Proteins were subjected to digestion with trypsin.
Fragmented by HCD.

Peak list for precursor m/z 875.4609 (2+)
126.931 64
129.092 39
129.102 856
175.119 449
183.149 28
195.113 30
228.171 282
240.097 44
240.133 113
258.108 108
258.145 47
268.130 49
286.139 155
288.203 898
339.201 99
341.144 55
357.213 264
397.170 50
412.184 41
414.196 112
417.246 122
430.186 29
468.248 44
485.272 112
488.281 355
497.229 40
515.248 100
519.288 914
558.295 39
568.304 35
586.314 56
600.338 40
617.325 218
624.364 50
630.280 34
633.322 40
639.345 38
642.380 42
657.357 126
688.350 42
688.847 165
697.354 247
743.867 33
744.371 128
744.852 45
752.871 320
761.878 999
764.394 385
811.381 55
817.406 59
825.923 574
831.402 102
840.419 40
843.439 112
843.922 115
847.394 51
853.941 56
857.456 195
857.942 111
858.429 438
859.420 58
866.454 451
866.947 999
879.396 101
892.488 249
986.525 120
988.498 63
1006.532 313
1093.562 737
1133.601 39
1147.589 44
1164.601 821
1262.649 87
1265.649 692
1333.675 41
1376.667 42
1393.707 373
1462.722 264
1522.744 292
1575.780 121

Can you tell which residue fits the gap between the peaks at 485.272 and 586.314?
Here the gap is 101.042, a match for threonine (T) with its residue mass of 101.048.

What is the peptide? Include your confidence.
VKEQTASNKFEAEIR
How sure: near certain

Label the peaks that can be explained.
y1 = 175.119, y2 = 288.203, y3 = 417.246, y4 = 488.281, y5 = 617.325, y6 = 764.394, y7 = 892.488, y8 = 1006.532, y9 = 1093.562, y10 = 1164.601, y11 = 1265.649, y11++ = 633.322, y12 = 1393.707, y12++ = 697.354, y13 = 1522.744, y13++ = 761.878, y14++ = 825.923, b2 = 228.171, b3 = 357.213, b4 = 485.272, b5 = 586.314, b6 = 657.357, b8 = 858.429, b9 = 986.525, b10 = 1133.601, b12 = 1333.675, b13 = 1462.722, y12-H2O++ = 688.350, y12-NH3++ = 688.847, y13-H2O++ = 752.871, y14-NH3++ = 817.406, b3-H2O = 339.201, b4-NH3 = 468.248, b5-H2O = 568.304, b6-H2O = 639.345, b8-H2O = 840.419, b10-H2O++ = 558.295, p-H2O++ = 866.454, p-NH3++ = 866.947, internal EQ-H2O = 240.097, internal KE-H2O = 240.133, internal EQ = 258.108, internal KE = 258.145

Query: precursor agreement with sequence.
m/z (calc) = 875.4601; error = +0.9 ppm.

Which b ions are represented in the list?
b2, b3, b4, b5, b6, b8, b9, b10, b12 and b13.

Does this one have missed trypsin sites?
The chain stayed uncut after K2 and K9, which makes 2.

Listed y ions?
y1, y2, y3, y4, y5, y6, y7, y8, y9, y10, y11, y12, y13 and y14.